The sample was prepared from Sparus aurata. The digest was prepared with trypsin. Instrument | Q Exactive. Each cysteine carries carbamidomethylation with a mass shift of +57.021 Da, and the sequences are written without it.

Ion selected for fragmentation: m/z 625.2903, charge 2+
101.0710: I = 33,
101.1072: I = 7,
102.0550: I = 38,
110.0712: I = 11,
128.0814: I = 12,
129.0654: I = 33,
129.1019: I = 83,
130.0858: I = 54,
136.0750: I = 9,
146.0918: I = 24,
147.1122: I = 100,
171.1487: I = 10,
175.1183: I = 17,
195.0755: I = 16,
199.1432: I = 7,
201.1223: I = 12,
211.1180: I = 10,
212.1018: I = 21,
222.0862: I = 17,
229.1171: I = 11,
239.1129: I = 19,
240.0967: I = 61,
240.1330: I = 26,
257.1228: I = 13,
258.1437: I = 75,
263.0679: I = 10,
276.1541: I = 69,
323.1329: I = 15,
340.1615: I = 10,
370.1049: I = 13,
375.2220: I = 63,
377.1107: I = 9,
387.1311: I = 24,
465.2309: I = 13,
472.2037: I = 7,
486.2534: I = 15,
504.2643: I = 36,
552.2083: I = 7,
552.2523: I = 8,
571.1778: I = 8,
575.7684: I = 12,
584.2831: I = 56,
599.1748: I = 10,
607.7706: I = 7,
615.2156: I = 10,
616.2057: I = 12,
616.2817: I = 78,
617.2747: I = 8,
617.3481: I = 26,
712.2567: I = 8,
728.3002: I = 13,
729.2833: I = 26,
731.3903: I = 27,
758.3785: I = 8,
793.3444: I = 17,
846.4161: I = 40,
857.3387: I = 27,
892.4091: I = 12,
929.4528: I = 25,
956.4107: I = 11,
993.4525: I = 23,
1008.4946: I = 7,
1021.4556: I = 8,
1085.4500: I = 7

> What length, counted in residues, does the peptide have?
10 amino acid residues.

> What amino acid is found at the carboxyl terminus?
Lysine, i.e. K.

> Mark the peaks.
147.1122 y1 +K, 276.1541 y2 +E, 375.2220 y3 +V, 504.2643 y4 +E, 617.3481 y5 +L, 731.3903 y6 +N, 846.4161 y7 +D, 993.4525 y8 +M(ox), 257.1228 b2 +QQ, 129.1019 y1-18, 130.0858 y1-17, 258.1437 y2-18, 486.2534 y4-18, 929.4528 y8-64, 552.2523 y9-18^2, 239.1129 b2-18, 240.0967 b2-17, 340.1615 b3-64, 387.1311 b3-17, 615.2156 b5-18, 616.2057 b5-17, 728.3002 b6-18, 729.2833 b6-17, 857.3387 b7-18, 956.4107 b8-18, 1085.4500 b9-18, 101.0710 a1, 616.2817 precursor-18^2, 201.1223 internal EV-28, 229.1171 internal EV, 263.0679 internal M(ox)D, 377.1107 internal M(ox)DN, 472.2037 internal DNLE, 101.1072 Imm-K, 102.0550 Imm-E

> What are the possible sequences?
1. QQM(ox)DNLEVEK | 99%

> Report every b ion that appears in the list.
b2.